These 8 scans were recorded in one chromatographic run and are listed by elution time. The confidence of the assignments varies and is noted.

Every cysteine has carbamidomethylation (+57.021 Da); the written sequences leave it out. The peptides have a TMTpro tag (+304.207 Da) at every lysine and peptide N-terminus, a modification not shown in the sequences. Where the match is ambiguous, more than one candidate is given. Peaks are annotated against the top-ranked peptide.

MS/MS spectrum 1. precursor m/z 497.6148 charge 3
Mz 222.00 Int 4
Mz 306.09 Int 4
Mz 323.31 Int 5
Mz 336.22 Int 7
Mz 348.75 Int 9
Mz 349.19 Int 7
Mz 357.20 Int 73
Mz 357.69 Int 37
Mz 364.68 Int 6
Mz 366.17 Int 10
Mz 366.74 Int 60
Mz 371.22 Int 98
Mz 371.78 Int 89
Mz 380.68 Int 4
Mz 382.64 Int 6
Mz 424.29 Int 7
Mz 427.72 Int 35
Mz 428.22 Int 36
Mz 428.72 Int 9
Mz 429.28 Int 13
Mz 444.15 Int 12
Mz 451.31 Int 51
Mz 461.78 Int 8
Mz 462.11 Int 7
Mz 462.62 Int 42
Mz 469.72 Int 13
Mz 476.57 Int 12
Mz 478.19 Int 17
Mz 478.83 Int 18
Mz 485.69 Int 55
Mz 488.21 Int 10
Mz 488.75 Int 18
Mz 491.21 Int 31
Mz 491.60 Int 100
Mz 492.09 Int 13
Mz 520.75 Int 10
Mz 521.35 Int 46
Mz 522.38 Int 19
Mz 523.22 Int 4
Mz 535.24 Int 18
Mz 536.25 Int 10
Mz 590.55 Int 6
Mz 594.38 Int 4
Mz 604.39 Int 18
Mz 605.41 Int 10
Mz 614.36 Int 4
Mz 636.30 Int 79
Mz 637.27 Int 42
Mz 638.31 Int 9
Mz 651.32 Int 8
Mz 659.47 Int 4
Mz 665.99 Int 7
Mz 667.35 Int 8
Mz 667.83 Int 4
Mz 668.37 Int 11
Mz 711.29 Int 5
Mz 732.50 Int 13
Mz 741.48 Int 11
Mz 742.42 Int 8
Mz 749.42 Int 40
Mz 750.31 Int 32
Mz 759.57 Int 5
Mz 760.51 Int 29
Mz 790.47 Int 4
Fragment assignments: {"b3^2": 371.22, "b4^2": 428.22, "y7^2": 444.15, "b5^2": 478.19, "precursor-H2O^3": 491.60, "y4": 535.24, "b2": 604.39, "y5": 636.30, "y5+i": 637.27, "b3": 741.48, "y6": 749.42}
Peptide matches:
1. LWHLTTCVR isolated at M+1 (probable, 90%)
Intensity explained: 34% | Taxon: Streptomyces formicae | Neutral mass: 1489.823 Da (M+1 peak) | Residues the ladder does not order: L1-W2, T6-R9

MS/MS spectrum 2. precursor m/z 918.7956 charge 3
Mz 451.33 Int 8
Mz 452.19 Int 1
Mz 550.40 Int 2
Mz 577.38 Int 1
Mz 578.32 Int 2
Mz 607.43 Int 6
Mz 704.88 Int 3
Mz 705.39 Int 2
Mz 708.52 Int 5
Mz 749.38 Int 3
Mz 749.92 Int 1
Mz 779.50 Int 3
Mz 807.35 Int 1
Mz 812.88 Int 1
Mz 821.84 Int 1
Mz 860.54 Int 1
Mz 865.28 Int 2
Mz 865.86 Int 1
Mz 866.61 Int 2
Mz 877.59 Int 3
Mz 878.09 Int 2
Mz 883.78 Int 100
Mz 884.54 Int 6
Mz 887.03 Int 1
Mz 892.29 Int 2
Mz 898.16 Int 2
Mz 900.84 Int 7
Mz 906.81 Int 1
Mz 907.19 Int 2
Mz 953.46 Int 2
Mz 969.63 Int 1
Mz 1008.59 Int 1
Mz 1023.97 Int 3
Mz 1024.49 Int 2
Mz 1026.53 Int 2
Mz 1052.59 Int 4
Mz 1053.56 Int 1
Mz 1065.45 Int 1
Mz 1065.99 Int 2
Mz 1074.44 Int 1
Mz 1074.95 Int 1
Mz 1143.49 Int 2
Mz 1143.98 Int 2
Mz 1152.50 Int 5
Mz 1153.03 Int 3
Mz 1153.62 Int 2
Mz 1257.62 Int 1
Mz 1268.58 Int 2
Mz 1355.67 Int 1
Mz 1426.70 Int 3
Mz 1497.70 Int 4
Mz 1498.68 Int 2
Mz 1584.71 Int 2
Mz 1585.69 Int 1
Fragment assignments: {"y1": 451.33, "y1+i": 452.19, "y3": 607.43, "b11-H2O^2": 704.88, "y4": 708.52, "b12^2": 749.38, "y5": 779.50, "b6": 953.46, "b18^2": 1023.97, "y7": 1026.53, "b7": 1052.59, "b7+i": 1053.56, "b21-H2O^2": 1143.49, "b21^2": 1153.03, "b11": 1426.70, "b12": 1497.70, "b12+i": 1498.68, "b13": 1584.71, "b13+i": 1585.69}
Peptide matches:
1. DGTPDYVTDSAASGSGW[Trp->Kynurenin]ATGVK (probable, 90%)
Intensity explained: 26% | Taxon: Streptomyces formicae | Neutral mass: 2753.365 Da | Residues the ladder does not order: D1-Y6, T8-A11, G14-S15, G16-W17, G20-V21

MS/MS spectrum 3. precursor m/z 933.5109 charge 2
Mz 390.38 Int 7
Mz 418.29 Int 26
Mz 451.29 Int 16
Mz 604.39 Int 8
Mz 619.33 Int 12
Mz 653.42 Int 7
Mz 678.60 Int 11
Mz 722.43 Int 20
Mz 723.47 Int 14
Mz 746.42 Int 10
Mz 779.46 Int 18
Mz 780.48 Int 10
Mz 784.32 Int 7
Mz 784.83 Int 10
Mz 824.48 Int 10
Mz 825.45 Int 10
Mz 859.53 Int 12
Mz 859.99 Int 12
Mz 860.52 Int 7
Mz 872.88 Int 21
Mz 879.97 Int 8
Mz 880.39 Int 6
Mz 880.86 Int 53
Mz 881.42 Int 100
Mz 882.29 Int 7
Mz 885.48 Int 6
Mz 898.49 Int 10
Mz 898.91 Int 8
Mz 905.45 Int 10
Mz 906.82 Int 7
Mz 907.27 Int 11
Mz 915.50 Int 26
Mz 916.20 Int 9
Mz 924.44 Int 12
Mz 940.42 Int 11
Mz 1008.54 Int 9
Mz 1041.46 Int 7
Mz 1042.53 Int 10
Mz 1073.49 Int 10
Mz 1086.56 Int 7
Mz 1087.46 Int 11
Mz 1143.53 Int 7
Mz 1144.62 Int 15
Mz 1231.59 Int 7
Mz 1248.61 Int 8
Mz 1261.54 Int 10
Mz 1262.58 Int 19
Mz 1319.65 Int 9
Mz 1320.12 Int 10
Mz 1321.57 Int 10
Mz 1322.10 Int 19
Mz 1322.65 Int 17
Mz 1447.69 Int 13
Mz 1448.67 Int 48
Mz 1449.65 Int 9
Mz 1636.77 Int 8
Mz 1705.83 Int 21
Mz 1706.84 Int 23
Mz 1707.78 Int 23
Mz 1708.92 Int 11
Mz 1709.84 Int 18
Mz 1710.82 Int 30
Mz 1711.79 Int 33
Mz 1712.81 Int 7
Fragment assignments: {"b1": 418.29, "y1": 451.29, "b2": 604.39, "y4": 722.43, "y5": 779.46, "y5+i": 780.48, "b4": 824.48, "y7": 1041.46, "b6": 1086.56, "b7": 1143.53, "y9": 1261.54, "y10": 1447.69}
Peptide matches:
1. IWGYDFGPSSK isolated at M+1 (favoured, 70%)
Neutral mass: 1865.007 Da (M+1 peak)

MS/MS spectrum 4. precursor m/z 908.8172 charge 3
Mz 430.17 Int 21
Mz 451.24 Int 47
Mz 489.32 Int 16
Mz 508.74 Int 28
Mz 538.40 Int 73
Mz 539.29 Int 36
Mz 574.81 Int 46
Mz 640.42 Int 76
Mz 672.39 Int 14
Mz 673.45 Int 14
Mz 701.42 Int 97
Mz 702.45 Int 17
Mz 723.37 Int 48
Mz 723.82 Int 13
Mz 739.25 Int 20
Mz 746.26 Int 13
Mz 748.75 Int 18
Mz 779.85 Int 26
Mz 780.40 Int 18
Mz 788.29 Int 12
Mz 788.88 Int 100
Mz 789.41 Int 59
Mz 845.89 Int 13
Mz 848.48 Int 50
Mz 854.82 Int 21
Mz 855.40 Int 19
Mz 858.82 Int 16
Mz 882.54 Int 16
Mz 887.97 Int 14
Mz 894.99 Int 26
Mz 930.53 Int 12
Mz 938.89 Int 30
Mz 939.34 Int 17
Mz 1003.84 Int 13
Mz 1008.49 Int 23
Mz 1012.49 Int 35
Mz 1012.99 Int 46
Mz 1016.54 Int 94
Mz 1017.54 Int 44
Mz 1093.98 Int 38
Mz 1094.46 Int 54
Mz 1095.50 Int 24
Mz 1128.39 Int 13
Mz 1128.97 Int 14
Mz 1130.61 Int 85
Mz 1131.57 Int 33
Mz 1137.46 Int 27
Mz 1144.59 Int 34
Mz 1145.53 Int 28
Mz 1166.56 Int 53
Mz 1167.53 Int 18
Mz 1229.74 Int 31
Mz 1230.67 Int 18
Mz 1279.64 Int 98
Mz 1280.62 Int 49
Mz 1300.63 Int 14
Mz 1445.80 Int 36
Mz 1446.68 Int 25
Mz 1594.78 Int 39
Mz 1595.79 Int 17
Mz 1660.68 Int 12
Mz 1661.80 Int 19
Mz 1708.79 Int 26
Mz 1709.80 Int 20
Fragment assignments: {"y1": 451.24, "b2": 489.32, "y6^2": 508.74, "y2": 538.40, "b9^2": 640.42, "y3": 701.42, "y3+i": 702.45, "y10^2": 723.37, "b11^2": 748.75, "y11^2": 779.85, "b12-H2O^2": 788.88, "b13-H2O^2": 845.89, "y4": 848.48, "b13^2": 854.82, "y13^2": 858.82, "b15^2": 938.89, "b6": 1008.49, "b16^2": 1012.99, "y6": 1016.54, "y6+i": 1017.54, "b17^2": 1094.46, "y7": 1130.61, "y7+i": 1131.57, "b18^2": 1137.46, "b8": 1166.56, "b8+i": 1167.53, "y8": 1229.74, "y8+i": 1230.67, "b9": 1279.64, "b9+i": 1280.62, "y10": 1445.80, "y10+i": 1446.68, "b12": 1594.78, "b12+i": 1595.79, "b13": 1708.79, "b13+i": 1709.80}
Peptide matches:
1. AIEQDFSAIN[Deamidated]TVNPAFYSK (favoured, 70%)
2. AIEQDFSAINTVN[Deamidated]PAFYSK (outside chance, 20%)
Taxon: Streptomyces formicae | Neutral mass: 2723.430 Da

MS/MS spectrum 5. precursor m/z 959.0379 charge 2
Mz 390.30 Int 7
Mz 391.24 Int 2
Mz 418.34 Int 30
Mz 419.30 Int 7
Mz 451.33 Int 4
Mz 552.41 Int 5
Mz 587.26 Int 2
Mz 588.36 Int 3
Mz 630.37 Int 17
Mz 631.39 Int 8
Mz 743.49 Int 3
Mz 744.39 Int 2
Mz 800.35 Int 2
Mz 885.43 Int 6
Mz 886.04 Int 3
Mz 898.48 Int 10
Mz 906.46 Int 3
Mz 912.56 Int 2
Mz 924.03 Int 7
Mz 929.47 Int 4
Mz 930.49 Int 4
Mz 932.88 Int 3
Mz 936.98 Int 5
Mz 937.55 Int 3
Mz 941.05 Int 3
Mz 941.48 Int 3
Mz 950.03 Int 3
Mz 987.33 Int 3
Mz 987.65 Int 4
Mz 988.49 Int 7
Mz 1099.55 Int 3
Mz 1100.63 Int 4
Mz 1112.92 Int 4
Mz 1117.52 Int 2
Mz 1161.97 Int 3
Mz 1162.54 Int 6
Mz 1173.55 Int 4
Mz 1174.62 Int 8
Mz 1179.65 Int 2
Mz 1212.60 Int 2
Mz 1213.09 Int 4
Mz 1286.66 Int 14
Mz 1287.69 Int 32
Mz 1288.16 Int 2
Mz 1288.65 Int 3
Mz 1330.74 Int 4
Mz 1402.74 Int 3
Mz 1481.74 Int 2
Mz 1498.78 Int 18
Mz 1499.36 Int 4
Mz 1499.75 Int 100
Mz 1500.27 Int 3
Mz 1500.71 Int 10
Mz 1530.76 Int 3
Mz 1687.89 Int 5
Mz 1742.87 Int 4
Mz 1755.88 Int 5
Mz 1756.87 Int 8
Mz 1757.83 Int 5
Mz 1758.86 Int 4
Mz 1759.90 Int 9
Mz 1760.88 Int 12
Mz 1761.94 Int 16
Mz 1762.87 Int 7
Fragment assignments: {"a1": 390.30, "b1": 418.34, "b1+i": 419.30, "b3": 630.37, "b3+i": 631.39, "b4": 743.49, "b6": 929.47, "y8": 930.49, "y9": 987.65, "y11": 1173.55, "y12": 1286.66, "y14-NH3": 1481.74, "y14": 1498.78}
Peptide matches:
1. LPDLGEGLTEAEIVR isolated at M+1 (secure, 99%)
Intensity explained: 26% | Taxon: Streptomyces formicae | Neutral mass: 1916.061 Da (M+1 peak) | Residues the ladder does not order: P2-D3, G5-E6, L8-R15

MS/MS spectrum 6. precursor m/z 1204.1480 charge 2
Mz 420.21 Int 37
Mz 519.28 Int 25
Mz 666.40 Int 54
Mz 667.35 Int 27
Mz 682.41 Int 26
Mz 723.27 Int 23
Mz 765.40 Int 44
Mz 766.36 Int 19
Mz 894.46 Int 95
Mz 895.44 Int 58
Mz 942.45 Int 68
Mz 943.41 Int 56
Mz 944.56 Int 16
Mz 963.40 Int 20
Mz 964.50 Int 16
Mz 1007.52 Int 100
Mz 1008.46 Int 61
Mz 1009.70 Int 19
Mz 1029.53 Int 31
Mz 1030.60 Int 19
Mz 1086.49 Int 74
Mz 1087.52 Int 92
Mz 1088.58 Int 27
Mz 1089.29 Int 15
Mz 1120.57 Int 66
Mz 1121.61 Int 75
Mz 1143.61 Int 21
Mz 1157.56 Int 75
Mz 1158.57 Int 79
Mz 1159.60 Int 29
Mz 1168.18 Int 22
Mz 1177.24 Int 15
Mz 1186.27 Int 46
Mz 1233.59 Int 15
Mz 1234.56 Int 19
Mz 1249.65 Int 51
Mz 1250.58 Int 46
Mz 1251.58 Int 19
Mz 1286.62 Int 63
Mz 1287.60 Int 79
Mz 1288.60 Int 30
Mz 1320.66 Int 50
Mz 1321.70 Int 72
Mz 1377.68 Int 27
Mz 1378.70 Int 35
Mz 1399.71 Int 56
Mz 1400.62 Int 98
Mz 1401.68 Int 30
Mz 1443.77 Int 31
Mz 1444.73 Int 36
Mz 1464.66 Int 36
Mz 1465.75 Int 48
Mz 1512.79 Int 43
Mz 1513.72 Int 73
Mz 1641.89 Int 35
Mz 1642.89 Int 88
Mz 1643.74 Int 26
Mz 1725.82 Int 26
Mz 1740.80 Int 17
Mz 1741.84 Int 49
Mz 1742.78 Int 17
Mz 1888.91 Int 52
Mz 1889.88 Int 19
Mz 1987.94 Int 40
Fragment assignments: {"b1": 420.21, "b2": 519.28, "b3": 666.40, "b3+i": 667.35, "y6": 682.41, "b4": 765.40, "b4+i": 766.36, "b5": 894.46, "b5+i": 895.44, "y8": 942.45, "b6": 1007.52, "b6+i": 1008.46, "y9": 1029.53, "y9+i": 1030.60, "y10": 1086.49, "b7": 1120.57, "y11": 1157.56, "b8": 1249.65, "b8+i": 1250.58, "y12": 1286.62, "b9": 1320.66, "b10": 1377.68, "y13": 1399.71, "b11": 1464.66, "y14": 1512.79, "y15": 1641.89, "y16": 1740.80}
Peptide matches:
1. DVFVEIIEAGSPYPLAEPR isolated at M+1 (secure, 99%)
Intensity explained: 47% | Taxon: Streptomyces formicae | Neutral mass: 2406.281 Da (M+1 peak) | Residues the ladder does not order: P12-Y13, P14-R19

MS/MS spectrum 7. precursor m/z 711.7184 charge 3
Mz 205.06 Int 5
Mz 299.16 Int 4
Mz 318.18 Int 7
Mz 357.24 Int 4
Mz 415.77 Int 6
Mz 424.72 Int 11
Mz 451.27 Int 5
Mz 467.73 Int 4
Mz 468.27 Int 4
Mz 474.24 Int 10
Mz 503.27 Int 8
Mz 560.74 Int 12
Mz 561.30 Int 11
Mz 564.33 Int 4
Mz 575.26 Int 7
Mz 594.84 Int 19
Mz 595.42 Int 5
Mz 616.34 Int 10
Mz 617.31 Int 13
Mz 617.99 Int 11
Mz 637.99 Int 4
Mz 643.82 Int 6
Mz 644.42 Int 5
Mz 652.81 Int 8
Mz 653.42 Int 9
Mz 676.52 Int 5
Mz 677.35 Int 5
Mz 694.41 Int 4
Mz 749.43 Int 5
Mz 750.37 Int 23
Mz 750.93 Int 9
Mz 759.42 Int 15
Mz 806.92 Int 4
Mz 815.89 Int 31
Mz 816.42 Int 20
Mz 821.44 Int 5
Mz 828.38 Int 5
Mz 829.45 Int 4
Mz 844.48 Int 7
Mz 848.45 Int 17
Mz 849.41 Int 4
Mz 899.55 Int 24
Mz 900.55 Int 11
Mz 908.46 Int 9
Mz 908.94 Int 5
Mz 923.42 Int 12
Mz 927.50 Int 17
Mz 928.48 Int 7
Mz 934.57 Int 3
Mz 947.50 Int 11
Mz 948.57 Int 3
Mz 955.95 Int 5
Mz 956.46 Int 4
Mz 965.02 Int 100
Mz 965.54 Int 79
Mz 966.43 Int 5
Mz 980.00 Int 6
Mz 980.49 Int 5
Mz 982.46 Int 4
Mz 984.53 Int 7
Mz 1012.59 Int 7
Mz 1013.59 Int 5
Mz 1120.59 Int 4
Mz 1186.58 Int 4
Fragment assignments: {"y1": 205.06, "y2": 318.18, "b5^2": 424.72, "b6^2": 474.24, "y4": 503.27, "b8^2": 575.26, "b9-H2O^2": 594.84, "y5": 616.34, "b4": 749.43, "b12-H2O^2": 750.37, "b12^2": 759.42, "b13-H2O^2": 806.92, "b13^2": 815.89, "b14^2": 844.48, "b5": 848.45, "b5+i": 849.41, "b15-H2O^2": 899.55, "b15^2": 908.46, "y8": 927.50, "y8+i": 928.48, "b6": 947.50, "b6+i": 948.57, "b16^2": 965.02, "y9": 984.53, "y11": 1186.58}
Peptide matches:
1. LDDTVVDSGPTLIGQIW (probable, 90%)
Intensity explained: 53% | Taxon: Streptomyces formicae | Neutral mass: 2132.133 Da | Residues the ladder does not order: L1-T4, D7-S8, P10-L12

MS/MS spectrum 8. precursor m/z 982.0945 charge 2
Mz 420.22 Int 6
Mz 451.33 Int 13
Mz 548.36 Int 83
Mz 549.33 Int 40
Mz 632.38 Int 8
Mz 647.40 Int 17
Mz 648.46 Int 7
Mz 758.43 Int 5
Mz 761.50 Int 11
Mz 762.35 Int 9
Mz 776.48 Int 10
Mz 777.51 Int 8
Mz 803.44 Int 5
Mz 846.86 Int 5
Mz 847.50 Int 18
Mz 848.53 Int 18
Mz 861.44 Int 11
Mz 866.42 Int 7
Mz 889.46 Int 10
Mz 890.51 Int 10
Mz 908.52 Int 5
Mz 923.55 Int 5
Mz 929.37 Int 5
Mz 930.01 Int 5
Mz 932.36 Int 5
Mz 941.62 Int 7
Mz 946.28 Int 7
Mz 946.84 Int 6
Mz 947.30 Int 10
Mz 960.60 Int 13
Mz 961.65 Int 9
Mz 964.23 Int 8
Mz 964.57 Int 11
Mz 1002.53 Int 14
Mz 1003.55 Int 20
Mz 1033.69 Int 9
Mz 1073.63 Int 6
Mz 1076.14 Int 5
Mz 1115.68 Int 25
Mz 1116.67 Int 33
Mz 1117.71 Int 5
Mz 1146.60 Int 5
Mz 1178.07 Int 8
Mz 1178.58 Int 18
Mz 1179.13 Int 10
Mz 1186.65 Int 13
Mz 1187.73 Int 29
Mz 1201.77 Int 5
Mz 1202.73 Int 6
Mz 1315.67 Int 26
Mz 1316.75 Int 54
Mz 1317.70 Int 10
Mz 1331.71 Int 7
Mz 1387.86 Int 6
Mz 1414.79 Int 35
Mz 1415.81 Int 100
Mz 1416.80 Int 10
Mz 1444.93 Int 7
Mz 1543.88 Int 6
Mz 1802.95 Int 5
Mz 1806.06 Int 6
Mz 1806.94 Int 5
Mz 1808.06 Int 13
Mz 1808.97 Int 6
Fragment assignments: {"b1": 420.22, "y1": 451.33, "y2": 548.36, "y2+i": 549.33, "b3": 632.38, "y3": 647.40, "y3+i": 648.46, "y4-H2O": 758.43, "b4": 761.50, "y4": 776.48, "y5": 847.50, "a5": 861.44, "b5": 889.46, "y6": 960.60, "y6+i": 961.65, "b6": 1002.53, "y7": 1073.63, "b7": 1115.68, "b8": 1186.65, "y8": 1201.77, "b9": 1315.67, "b10": 1414.79}
Peptide matches:
1. DVLEQLLAEVPK isolated at M+1 (probable, 95%)
Intensity explained: 43% | Taxon: Streptomyces formicae | Neutral mass: 1962.174 Da (M+1 peak) | Residues the ladder does not order: V2-L3

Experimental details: Sample source (organism): Streptomyces formicae. The study examines how the formicamycin biosynthetic gene cluster in Streptomyces formicae is regulated by its pathway-specific regulators, including the redox-sensitive MarR-family repressor ForJ. Whole-cell proteomics compared wild type with a forJ deletion mutant grown on solid medium, using TMT16plex multiplexing with high-pH reversed-phase fractionation. Conditions of this sample: material: whole-cell biomass; medium: SFM agar; time: 5 days growth. Digestion enzyme: trypsin. Fragmentation: CID; instrument: Orbitrap Eclipse. Fragments were measured at unit resolution, so match them within 0.5 m/z.